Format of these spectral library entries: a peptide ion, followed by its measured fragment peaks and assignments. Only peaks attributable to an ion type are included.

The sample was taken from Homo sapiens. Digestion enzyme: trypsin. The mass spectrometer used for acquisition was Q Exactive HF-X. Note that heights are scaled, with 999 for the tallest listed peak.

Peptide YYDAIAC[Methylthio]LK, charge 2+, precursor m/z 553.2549
129.101 = 43 [y1-H2O];
136.076 = 999 [immonium Y];
147.113 = 82 [y1];
235.093 = 70 [int. C[Methylthio]L-CO];
263.086 = 45 [int. C[Methylthio]L];
299.139 = 363 [a2];
371.191 = 46 [int. DAIA];
409.192 = 85 [y3];
480.230 = 82 [y4];
593.318 = 82 [y5];
664.349 = 100 [y6];
779.377 = 255 [y7];
942.432 = 70 [y8]
Conf.: 99%